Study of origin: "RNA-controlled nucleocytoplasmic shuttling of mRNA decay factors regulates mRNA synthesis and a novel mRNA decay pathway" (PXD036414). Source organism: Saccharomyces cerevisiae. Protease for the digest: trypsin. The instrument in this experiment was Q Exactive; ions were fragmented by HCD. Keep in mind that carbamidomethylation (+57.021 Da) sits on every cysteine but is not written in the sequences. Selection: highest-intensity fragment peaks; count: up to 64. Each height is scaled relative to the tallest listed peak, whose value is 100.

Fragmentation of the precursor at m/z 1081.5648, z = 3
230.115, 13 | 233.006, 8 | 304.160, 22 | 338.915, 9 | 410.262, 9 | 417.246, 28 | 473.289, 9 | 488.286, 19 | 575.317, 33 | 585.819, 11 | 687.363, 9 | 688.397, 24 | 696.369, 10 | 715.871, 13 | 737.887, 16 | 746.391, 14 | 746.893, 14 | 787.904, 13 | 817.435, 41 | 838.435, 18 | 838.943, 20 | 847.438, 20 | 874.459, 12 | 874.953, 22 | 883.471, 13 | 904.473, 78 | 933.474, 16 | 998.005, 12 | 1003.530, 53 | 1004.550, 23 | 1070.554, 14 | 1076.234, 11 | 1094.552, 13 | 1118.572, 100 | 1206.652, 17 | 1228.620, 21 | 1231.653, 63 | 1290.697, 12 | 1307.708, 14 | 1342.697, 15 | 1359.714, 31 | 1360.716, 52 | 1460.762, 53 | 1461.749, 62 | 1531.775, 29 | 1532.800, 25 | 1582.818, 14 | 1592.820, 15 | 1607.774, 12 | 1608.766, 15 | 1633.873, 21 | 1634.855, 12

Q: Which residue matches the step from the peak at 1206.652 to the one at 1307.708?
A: The distance between the peaks is 101.056, which fits the residue mass of threonine (T), 101.048.

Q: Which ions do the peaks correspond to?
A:
m/z 304.160: y2 +ER
m/z 417.246: y3 +I
m/z 488.286: y4 +A
m/z 575.317: y5 +S
m/z 688.397: y6 +L
m/z 817.435: y7 +E
m/z 904.473: y8 +S
m/z 1003.530: y9 +V
m/z 1118.572: y10 +D
m/z 1231.653: y11 +L
m/z 1359.714: y12 +Q
m/z 1460.762: y13 +T
m/z 1531.775: y14 +A
m/z 1206.652: b12
m/z 1307.708: b13 +T
m/z 1342.697: y12-NH3
m/z 696.369: b14-NH3^2+
m/z 746.391: b15-H2O^2+
m/z 746.893: b15-NH3^2+
m/z 1592.820: b16-H2O
m/z 847.438: b17-H2O^2+
m/z 933.474: b19-H2O^2+
m/z 998.005: b20-NH3^2+
m/z 1461.749: b29-NH3^2+
m/z 230.115: int TQ

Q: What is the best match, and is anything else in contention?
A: LGHNGPLTTTTLTTTTTATQLDVSELSAIER
P(correct): 99%

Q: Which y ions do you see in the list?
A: y2, y3, y4, y5, y6, y7, y8, y9, y10, y11, y12, y13 and y14.

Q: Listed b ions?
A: b12 and b13.

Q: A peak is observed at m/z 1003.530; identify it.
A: Peak at m/z 1003.530, assigned y9: the last 9 residues (VSELSAIER), charge 1+.